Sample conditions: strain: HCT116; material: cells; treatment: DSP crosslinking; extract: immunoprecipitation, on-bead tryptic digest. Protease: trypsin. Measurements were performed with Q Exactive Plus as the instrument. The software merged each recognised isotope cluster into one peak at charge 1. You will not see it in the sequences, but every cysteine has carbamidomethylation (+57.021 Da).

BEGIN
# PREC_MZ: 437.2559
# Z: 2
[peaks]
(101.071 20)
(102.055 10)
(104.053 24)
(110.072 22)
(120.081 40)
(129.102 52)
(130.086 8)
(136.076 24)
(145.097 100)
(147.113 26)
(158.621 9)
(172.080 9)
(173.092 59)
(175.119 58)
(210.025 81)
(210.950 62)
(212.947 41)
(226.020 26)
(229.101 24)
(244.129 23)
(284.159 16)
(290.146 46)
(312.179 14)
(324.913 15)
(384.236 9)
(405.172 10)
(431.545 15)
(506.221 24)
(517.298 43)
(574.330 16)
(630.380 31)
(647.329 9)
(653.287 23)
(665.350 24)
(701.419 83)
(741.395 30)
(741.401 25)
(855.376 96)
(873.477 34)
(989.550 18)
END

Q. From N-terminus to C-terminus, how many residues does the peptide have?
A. Peptide length = 9 residues.

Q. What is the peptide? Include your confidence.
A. {"TAAIAEVAK": "99%"}

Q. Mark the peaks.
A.
y1: 147.113
y5: 517.298
y6: 630.380
y7: 701.419
b2: 173.092
b3: 244.129
y1-H2O: 129.102
y1-NH3: 130.086
a2: 145.097
E immonium: 102.055